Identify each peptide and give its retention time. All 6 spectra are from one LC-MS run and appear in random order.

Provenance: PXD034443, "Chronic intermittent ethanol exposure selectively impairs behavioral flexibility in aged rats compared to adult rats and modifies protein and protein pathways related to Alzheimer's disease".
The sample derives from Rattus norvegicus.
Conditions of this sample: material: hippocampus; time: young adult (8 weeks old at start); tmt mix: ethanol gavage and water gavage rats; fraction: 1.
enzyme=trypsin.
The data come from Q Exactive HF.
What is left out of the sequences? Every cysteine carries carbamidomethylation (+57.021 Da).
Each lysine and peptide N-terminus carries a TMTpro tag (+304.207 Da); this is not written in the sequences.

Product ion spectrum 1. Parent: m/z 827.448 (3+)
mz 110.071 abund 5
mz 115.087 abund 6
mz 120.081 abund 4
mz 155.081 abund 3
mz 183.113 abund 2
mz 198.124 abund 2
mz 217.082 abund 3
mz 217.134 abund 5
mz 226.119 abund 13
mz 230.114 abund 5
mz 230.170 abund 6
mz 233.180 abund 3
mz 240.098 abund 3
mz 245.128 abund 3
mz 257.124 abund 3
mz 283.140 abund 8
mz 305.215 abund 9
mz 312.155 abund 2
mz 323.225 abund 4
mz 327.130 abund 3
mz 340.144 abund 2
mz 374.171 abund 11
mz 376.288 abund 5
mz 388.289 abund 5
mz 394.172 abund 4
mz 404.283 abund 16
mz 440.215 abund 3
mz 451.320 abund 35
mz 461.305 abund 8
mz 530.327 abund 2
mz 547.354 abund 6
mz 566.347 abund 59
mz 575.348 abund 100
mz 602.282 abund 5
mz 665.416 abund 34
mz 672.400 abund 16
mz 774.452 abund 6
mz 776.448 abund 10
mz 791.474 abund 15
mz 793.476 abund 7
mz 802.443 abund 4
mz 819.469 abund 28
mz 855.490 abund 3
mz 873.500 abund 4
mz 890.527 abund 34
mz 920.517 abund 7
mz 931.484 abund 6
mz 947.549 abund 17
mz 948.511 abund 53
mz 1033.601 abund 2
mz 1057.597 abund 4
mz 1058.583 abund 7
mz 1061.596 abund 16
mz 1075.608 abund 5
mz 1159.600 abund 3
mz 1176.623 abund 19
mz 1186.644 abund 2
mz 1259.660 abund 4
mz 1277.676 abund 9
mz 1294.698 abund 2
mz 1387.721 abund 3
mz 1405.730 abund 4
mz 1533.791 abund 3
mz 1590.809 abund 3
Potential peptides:
  VGNPFELDTQQGPQVDK 99%
Peak annotations: Imm-F (120.081), internal GP (155.081), internal PQ-CO (198.124), internal DT (217.082), internal PF-CO (217.134), internal PQ (226.119), internal TQ (230.114), internal PF (245.128), internal QQ (257.124), internal QGP (283.140), whole tag (305.215), internal PFE (374.171), a1 (376.288), b1 (404.283), internal PQVD (440.215), y1 (451.320), b2 (461.305), a3 (547.354), y2 (566.347), b3 (575.348), internal PFELD (602.282), y3 (665.416), b4 (672.400), y4-NH3 (776.448), a5 (791.474), y4 (793.476), b5-NH3 (802.443), b5 (819.469), y5-NH3 (873.500), y5 (890.527), a6 (920.517), b6-NH3 (931.484), y6 (947.549), b6 (948.511), a7 (1033.601), y7-H2O (1057.597), y7-NH3 (1058.583), b7 (1061.596), y7 (1075.608), b8-NH3 (1159.600), b8 (1176.623), y8-NH3 (1186.644), b9-H2O (1259.660), b9 (1277.676), b10-H2O (1387.721), b10 (1405.730), b11 (1533.791), b12 (1590.809)
Eluted at 86.9 min

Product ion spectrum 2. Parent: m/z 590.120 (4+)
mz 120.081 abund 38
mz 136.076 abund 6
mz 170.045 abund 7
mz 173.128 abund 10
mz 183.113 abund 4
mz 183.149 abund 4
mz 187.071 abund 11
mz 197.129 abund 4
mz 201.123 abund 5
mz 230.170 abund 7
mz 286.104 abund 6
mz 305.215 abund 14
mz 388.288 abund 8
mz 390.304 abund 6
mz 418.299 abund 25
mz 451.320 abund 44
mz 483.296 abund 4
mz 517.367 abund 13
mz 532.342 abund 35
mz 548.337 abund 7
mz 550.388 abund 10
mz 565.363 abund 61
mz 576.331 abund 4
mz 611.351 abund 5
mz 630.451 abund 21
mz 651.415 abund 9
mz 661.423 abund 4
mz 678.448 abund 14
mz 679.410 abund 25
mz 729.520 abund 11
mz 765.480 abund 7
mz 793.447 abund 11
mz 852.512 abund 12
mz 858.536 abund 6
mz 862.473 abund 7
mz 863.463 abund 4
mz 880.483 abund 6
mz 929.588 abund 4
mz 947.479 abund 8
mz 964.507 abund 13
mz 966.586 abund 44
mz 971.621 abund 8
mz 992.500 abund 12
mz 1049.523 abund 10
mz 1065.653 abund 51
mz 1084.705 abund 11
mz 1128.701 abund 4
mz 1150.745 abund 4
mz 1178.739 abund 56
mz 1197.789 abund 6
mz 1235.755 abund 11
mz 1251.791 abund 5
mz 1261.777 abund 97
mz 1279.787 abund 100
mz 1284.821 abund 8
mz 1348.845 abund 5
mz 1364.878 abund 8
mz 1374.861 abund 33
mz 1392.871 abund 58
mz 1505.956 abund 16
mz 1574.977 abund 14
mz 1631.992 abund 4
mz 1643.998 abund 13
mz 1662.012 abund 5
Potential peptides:
  KNDVLTLLSSINK 99%
Peak annotations: internal LS-CO (173.128), internal LS-H2O (183.113), internal LS (201.123), whole tag (305.215), y1 (451.320), y2-NH3 (548.337), y2 (565.363), y3-NH3 (661.423), y3 (678.448), y4 (765.480), y5 (852.512), b3 (966.586), b4 (1065.653), a5 (1150.745), b5 (1178.739), a6 (1251.791), b6-H2O (1261.777), b6 (1279.787), a7 (1364.878), b7-H2O (1374.861), b7 (1392.871), b8 (1505.956), b9-H2O (1574.977), b10-H2O (1662.012)
Eluted at 96.6 min

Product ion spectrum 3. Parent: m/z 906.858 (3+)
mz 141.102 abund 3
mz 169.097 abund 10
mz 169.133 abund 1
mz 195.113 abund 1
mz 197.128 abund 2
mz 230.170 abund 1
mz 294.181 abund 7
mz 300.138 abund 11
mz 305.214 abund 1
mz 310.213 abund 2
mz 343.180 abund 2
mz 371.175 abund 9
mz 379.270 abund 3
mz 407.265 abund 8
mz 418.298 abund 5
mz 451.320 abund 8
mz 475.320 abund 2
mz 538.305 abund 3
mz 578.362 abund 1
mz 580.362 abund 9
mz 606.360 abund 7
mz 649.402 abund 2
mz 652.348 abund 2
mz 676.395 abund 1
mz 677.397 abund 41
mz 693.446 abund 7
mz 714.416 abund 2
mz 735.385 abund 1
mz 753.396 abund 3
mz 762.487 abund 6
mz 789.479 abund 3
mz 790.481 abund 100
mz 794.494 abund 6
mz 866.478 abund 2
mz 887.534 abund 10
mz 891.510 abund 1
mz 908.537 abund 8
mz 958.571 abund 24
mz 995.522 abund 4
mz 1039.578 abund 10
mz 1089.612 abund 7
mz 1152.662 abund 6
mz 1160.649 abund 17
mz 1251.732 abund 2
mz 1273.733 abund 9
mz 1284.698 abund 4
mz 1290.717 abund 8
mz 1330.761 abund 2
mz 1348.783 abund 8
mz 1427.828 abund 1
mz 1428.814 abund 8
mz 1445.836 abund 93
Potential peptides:
  IGMAIPAMAIPPVIMNTLEK 99%
Peak annotations: internal PA-CO (141.102), internal PA (169.097), internal PV-CO (169.133), internal PP (195.113), internal PV (197.128), internal PPV (294.181), internal PAM (300.138), whole tag (305.214), internal PVI (310.213), internal PAMA (371.175), internal IPPV (407.265), b1 (418.298), y1 (451.320), b2 (475.320), internal PPVIM (538.305), a3 (578.362), y2 (580.362), b3 (606.360), a4 (649.402), internal PPVIMN (652.348), b4 (677.397), y3 (693.446), y10-H2O(2+) (714.416), a5 (762.487), b5 (790.481), y4 (794.494), b6 (887.534), y5-NH3 (891.510), y5 (908.537), b7 (958.571), y6 (1039.578), b8 (1089.612), y7 (1152.662), b9 (1160.649), y8 (1251.732), b10 (1273.733), y9-H2O (1330.761), y9 (1348.783), y10-H2O (1427.828), y10-NH3 (1428.814), y10 (1445.836)
Eluted at 107.4 min

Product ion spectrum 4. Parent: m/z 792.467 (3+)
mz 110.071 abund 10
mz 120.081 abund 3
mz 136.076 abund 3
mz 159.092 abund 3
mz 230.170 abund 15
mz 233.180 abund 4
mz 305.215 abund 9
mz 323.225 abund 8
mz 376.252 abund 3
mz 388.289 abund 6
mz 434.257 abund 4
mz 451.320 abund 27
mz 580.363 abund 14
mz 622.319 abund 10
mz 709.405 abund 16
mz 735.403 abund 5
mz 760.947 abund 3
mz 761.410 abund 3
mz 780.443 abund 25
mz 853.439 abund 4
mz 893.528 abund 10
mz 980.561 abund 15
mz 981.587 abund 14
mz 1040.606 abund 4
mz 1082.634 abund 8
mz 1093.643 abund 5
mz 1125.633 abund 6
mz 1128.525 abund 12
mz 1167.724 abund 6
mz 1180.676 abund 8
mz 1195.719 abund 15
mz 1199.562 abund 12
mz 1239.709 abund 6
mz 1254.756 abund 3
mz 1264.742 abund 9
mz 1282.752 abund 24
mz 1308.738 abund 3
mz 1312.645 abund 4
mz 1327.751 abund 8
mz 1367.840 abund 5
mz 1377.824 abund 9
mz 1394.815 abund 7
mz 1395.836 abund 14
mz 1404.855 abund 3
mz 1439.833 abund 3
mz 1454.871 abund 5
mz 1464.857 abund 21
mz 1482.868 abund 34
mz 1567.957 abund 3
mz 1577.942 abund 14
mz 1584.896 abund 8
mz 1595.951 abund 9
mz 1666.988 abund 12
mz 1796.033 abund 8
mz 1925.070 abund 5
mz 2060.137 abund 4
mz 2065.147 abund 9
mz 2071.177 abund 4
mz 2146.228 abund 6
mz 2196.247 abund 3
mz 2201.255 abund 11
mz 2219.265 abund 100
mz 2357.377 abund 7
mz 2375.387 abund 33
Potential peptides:
  EKDTLSLSLAEEK 99%
Peak annotations: whole tag (305.215), b1 (434.257), y1 (451.320), y2 (580.363), y3 (709.405), y4 (780.443), y5 (893.528), y6 (980.561), b3 (981.587), b4 (1082.634), y7 (1093.643), a5 (1167.724), y8 (1180.676), b5 (1195.719), a6 (1254.756), b6-H2O (1264.742), b6 (1282.752), a7 (1367.840), b7-H2O (1377.824), y10 (1394.815), b7 (1395.836), a8 (1454.871), b8-H2O (1464.857), b8 (1482.868), a9 (1567.957), b9-H2O (1577.942), b9 (1595.951), b10 (1666.988), b11 (1796.033), b12 (1925.070), p (2375.387)
Another precursor seems to contribute: QEQAHDDAIWSVAWETNKK [z=4] - b4 (761.410), b7 (1128.525), b8 (1199.562), b9 (1312.645)
Eluted at 75.2 min

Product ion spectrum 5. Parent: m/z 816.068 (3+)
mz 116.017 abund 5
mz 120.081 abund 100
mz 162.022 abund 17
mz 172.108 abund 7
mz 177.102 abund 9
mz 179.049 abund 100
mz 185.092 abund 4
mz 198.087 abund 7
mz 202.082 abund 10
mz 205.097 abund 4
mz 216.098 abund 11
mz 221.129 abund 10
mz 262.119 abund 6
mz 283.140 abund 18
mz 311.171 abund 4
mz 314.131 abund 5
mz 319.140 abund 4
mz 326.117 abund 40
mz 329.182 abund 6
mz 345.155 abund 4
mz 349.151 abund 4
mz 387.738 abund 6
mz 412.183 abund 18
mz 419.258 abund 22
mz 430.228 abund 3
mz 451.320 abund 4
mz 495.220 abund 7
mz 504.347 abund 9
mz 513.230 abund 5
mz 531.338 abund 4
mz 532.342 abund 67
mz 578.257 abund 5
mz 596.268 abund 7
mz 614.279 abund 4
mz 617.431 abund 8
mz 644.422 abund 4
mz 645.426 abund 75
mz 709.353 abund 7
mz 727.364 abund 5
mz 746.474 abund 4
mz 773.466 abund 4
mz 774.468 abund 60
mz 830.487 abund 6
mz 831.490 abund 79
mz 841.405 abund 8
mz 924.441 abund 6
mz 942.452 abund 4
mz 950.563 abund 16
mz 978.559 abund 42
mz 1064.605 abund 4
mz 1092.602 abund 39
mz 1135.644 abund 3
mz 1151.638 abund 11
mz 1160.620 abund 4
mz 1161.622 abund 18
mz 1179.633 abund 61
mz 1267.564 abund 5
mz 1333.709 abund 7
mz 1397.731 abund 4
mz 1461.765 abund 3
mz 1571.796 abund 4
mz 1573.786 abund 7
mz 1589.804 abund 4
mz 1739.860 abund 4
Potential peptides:
  NLIEGFNSPGQETTLNTFC 99%
Peak annotations: Imm-F (120.081), internal GF-CO (177.102), y1 (179.049), internal SP (185.092), internal NT-H2O (198.087), internal NS (202.082), internal GF (205.097), internal NT (216.098), internal FN (262.119), internal PGQ (283.140), internal TLN-H2O (311.171), internal GFN (319.140), y2 (326.117), internal TLN (329.182), internal FNS (349.151), internal PGQE (412.183), b1 (419.258), internal TTLN (430.228), a2 (504.347), internal PGQET (513.230), b2 (532.342), internal PGQETT (614.279), a3 (617.431), b3 (645.426), a4 (746.474), b4 (774.468), b5 (831.490), a6 (950.563), b6 (978.559), a7 (1064.605), b7 (1092.602), a8 (1151.638), b8-H2O (1161.622), b8 (1179.633), y11 (1267.564), b10 (1333.709), b11 (1461.765), b12-NH3 (1573.786)
Eluted at 104.4 min

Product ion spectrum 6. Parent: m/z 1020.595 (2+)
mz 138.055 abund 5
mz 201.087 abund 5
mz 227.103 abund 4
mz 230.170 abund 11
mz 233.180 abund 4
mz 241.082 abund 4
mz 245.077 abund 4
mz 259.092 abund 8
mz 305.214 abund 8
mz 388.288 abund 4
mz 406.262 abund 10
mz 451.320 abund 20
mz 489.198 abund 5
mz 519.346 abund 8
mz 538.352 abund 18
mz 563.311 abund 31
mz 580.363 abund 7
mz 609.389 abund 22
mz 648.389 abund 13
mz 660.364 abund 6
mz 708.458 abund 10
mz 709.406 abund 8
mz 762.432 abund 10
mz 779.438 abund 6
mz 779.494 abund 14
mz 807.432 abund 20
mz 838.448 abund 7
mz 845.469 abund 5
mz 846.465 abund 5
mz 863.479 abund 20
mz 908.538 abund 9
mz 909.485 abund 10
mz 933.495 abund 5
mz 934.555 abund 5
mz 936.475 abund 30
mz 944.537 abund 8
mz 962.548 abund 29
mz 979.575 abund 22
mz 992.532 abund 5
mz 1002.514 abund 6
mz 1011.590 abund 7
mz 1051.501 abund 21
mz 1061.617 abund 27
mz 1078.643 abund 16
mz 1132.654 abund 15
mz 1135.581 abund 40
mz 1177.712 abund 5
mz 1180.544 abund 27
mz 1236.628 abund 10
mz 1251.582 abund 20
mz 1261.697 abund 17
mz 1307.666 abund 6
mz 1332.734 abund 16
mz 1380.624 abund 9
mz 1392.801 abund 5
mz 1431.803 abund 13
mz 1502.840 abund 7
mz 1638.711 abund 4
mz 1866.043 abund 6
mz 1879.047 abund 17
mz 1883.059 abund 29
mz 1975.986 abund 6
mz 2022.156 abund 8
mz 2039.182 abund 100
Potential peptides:
  TLENTVVAEAVASK 99%
Peak annotations: internal AE (201.087), whole tag (305.214), b1 (406.262), y1 (451.320), b2 (519.346), y2 (538.352), y3 (609.389), b3 (648.389), y4 (708.458), b4 (762.432), y5 (779.494), b5-H2O (845.469), b5 (863.479), y6 (908.538), a6 (934.555), b6-H2O (944.537), b6 (962.548), y7 (979.575), p-H2O(2+) (1011.590), b7 (1061.617), y8 (1078.643), b8 (1132.654), y9 (1177.712), b9 (1261.697), b10 (1332.734), y11 (1392.801), b11 (1431.803), b12 (1502.840)
Another precursor seems to contribute: GSNPFEDEAEEELATPEAEEEK [z=3] - b3 (563.311), y2 (580.363), b4 (660.364), y3 (709.406), b5 (807.432), y4 (838.448), y5 (909.485), b6 (936.475), b7 (1051.501), y7 (1135.581), b8 (1180.544), y8 (1236.628), b9 (1251.582), y9 (1307.666), b10 (1380.624), b12 (1638.711)
Eluted at 87.2 min